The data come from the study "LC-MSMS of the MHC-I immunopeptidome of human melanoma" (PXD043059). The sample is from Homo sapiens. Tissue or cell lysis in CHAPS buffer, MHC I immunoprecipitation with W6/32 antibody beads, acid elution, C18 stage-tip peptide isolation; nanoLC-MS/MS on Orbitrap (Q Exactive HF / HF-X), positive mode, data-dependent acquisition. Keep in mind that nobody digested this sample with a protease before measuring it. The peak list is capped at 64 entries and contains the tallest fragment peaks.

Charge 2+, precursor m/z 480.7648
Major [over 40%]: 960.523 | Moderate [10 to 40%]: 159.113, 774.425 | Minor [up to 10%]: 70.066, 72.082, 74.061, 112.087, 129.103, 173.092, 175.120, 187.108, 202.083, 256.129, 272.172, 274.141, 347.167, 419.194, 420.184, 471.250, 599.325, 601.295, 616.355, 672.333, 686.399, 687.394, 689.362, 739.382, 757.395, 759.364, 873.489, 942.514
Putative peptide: SVSATSRPR
Certainty: 99%
Modifications: none | Formula: C38H69N15O14 | Theoretical neutral mass: 959.5148 Da | Explained intensity: 84% | Backbone bonds with an ion: 6 of 8 | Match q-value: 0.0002 | Protein: Patatin-like phospholipase domain-containing protein 6 (PNPLA6, Q8IY17) | Measured neutral mass: 959.515 Da
Peak labels:
  175.12 y1 +R
  272.17 y2 +P
  616.36 y5 +TSR
  687.39 y6 +A
  774.43 y7 +S
  873.49 y8 +V
  187.11 b2 +SV
  274.14 b3 +S
  689.36 b7
  599.33 y5-NH3
  757.40 y7-NH3
  256.13 b3-H2O
  672.33 b7-NH3
  159.11 a2
  960.52 parent
  70.07 P immonium
  72.08 V immonium
  74.06 T immonium
  112.09 R-NH3 immonium